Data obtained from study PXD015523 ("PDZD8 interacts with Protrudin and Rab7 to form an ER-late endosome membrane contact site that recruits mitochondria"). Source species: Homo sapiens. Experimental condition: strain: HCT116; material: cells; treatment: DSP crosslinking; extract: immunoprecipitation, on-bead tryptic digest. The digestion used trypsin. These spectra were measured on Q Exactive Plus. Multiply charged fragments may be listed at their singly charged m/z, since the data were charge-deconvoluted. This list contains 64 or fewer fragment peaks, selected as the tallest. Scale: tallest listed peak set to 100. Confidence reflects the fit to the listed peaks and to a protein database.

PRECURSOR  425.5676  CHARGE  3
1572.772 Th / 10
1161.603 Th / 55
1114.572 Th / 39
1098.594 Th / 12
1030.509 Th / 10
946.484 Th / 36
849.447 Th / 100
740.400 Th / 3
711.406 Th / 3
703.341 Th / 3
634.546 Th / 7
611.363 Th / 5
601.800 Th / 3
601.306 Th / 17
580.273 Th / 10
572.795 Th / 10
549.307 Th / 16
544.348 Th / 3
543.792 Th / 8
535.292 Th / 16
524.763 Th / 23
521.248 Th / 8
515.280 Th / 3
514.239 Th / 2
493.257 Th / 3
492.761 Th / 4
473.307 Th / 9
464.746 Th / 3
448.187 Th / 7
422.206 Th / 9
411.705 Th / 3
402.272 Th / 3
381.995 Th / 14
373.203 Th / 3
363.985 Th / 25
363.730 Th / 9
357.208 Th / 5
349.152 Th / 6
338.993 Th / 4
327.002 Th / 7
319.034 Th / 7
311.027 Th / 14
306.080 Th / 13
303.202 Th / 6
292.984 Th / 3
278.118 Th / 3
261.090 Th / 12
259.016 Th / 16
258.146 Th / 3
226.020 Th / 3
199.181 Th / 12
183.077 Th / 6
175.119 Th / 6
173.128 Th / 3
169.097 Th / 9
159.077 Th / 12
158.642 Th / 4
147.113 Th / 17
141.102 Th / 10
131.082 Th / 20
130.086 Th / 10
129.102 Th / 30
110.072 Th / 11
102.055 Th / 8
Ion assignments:
m/z 147.11: y_1 +K
m/z 422.21: y_3 +M[Oxidation]Q
m/z 535.29: y_4 +L
m/z 524.76: y_8²⁺
m/z 1161.60: y_9 +I
m/z 611.36: b_5
m/z 740.40: b_6 +E
m/z 129.10: y_1-H2O
m/z 130.09: y_1-NH3
m/z 258.15: y_2-NH3
m/z 1030.51: y_8-H2O
m/z 492.76: y_8-CH4SO²⁺
m/z 572.80: y_9-NH3²⁺
m/z 199.18: a_2
m/z 514.24: internal RNNE
m/z 102.06: E immonium
Possible identities:
- IIRNNELM[Oxidation]QK (99%)
Modifications: oxidation on M8
Chemical formula: C53H95N17O17S
Error: -0.2 ppm
Share of listed intensity explained: 29%
Cleavages seen: 6 of 9
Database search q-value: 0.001